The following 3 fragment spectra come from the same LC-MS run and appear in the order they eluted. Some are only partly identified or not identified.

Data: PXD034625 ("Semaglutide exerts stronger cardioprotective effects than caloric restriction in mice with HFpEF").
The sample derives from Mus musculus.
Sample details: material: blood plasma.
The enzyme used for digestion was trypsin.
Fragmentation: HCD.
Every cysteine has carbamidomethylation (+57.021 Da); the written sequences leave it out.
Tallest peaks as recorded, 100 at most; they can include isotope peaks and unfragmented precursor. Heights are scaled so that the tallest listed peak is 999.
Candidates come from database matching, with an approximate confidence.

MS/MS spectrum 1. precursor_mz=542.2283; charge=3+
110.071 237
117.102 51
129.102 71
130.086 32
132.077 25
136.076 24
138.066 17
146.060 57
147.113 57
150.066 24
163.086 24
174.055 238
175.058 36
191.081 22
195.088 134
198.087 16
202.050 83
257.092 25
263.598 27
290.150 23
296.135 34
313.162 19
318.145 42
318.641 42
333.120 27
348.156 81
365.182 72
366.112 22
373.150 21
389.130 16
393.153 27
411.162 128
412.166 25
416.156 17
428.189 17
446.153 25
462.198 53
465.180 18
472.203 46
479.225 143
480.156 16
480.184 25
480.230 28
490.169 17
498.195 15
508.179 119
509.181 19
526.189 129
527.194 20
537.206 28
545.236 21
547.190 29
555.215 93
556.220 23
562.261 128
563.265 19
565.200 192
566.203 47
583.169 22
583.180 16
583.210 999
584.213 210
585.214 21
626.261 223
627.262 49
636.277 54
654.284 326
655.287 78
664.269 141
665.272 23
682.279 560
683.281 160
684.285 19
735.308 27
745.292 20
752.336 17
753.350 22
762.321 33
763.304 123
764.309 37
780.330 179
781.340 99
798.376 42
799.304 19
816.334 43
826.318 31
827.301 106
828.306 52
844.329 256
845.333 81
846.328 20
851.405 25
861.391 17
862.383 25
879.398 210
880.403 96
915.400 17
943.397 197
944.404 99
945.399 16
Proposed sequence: unidentified

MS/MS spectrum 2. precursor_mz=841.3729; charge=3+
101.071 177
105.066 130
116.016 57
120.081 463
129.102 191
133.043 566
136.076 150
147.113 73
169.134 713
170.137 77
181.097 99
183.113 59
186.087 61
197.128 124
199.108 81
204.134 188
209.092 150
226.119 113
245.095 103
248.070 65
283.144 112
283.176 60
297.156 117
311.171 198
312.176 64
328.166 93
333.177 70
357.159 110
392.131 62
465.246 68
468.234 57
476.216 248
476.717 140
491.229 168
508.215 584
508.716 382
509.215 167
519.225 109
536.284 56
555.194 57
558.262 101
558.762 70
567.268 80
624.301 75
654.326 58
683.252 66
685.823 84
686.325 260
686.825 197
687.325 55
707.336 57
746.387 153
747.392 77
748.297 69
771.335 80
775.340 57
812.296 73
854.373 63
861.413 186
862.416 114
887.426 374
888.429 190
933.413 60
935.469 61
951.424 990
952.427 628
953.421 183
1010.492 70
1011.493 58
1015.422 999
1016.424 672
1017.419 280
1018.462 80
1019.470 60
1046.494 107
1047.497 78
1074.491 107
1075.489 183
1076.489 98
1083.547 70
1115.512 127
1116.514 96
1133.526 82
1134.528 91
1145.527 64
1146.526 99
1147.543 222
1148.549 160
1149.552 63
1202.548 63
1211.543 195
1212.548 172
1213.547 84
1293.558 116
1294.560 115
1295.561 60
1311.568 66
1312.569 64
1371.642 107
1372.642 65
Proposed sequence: EPFYKVDGQSCPVPM[+15.9949]M[+15.9949]YQEGK [99%]
PTMs: oxidation on M15 and oxidation on M16; Precursor mass error: +0.2 ppm
Matched peaks: Q immonium (101.071), F immonium (120.081), y1-H2O (129.102), C(cam) immonium (133.043), Y immonium (136.076), y1 (147.113), a2 (199.108), y2 (204.134), b2-H2O (209.092), y3 (333.177), internal CPV (357.159), internal PM[+15.9949]M[+15.9949] (392.131), y8-CH4SO^2 (476.216), y8-CH4SO^2 13C (476.717), y8^2 (508.215), y8^2 13C (508.716), y8^2 13C2 (509.215), b4-H2O (519.225), internal PFYK (536.284), internal PM[+15.9949]M[+15.9949]Y (555.194), b10-H2O^2 (567.268), y5 (624.301), internal PM[+15.9949]M[+15.9949]YQ (683.252), y6-CH4SO (707.336), b6-H2O (746.387), b6-H2O 13C (747.392), y6 (771.335), internal PM[+15.9949]M[+15.9949]YQE (812.296), y7-CH4SO (854.373), b7-H2O (861.413), b7-H2O 13C (862.416), y8-CH4SO (951.424), y8-CH4SO 13C (952.427), y8-CH4SO 13C2 (953.421), y8 (1015.422), y8 13C (1016.424), y8 13C2 (1017.419), b9-H2O (1046.494), b9-H2O 13C (1047.497), b10-H2O (1133.526), b10-H2O 13C (1134.528), y10-CH4SO (1147.543), y10-CH4SO 13C (1148.549), y10-CH4SO 13C2 (1149.552), y10 (1211.543), y10 13C (1212.548), y10 13C2 (1213.547), b11-H2O (1293.558), b11-H2O 13C (1294.560), b11-H2O 13C2 (1295.561), b11 (1311.568), b11 13C (1312.569)

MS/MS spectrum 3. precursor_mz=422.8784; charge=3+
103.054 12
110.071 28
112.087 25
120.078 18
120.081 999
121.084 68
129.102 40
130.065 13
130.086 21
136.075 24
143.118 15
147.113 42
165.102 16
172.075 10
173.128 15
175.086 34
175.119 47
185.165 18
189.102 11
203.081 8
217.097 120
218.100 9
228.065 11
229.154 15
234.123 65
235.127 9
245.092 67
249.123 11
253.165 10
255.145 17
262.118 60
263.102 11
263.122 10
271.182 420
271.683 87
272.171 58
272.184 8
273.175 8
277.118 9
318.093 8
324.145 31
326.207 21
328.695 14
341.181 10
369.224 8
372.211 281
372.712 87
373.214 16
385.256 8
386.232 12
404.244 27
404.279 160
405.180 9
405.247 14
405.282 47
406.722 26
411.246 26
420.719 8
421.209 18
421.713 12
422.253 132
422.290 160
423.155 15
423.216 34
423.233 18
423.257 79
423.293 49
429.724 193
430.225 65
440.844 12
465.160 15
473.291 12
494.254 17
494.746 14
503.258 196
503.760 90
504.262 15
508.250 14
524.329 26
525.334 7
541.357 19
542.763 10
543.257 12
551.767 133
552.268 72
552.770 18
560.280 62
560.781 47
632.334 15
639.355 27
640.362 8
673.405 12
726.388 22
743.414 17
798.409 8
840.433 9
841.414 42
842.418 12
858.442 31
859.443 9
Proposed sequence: no reliable match